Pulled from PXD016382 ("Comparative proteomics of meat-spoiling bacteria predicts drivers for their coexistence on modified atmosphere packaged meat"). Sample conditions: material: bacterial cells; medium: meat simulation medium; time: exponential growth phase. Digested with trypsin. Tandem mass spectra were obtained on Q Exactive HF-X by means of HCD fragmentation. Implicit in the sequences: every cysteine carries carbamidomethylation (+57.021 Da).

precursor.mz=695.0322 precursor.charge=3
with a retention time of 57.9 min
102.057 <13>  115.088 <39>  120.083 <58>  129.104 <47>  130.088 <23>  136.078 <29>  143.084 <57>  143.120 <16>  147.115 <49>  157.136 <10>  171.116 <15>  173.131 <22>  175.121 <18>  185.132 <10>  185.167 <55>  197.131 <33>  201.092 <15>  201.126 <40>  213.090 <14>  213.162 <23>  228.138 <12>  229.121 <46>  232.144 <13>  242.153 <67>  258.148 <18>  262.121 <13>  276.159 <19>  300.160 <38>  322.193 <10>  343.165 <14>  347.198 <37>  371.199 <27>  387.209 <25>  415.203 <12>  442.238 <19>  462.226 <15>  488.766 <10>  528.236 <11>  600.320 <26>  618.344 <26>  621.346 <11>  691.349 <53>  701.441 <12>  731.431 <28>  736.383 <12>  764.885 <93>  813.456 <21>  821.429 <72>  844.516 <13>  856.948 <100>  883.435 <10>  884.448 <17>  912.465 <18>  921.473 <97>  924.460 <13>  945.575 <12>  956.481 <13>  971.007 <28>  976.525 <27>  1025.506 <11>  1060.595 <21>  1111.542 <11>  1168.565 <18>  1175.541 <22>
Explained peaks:
* 147.115 = y(1)+
* 276.159 = y(2)+
* 347.198 = y(3)+
* 462.226 = y(4)+
* 956.481 = y(8)+
* 1168.565 = y(10)+
* 691.349 = y(12)++
* 764.885 = y(13)++
* 821.429 = y(14)++
* 856.948 = y(15)++
* 921.473 = y(16)++
* 971.007 = y(17)++
* 143.084 = b(2)+
* 242.153 = b(3)+
* 371.199 = b(4)+
* 442.238 = b(5)+
* 129.104 = y(1)-H2O+
* 130.088 = y(1)-NH3+
* 258.148 = y(2)-H2O+
* 912.465 = y(16)-H2O++
* 115.088 = a(2)+
* 143.120 = internal-AV-CO
* 157.136 = internal-AL-CO
* 171.116 = internal-AV
* 173.131 = internal-IS-CO
* 185.132 = internal-AL
* 201.092 = internal-EA
* 201.126 = internal-IS
* 213.090 = internal-PD
* 229.121 = internal-VE
* 300.160 = internal-AVE
* 102.057 = immonium E
* 120.083 = immonium F
Top candidate: AAVEALFGRPDFISFDAEK
Conf.: 99%
Other candidates: nothing close
Modifications: none
Precursor error: +15.6 ppm
Share of listed intensity explained: 68%
Bond coverage: 12 of 18
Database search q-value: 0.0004
From protein: Small ribosomal subunit protein uS4 (rpsD, A0A2R8A152)
Taxon: Carnobacterium divergens
Neutral mass: 2082.075 Da
Order taken from the database: G8-R9, P10-D11, F12-F15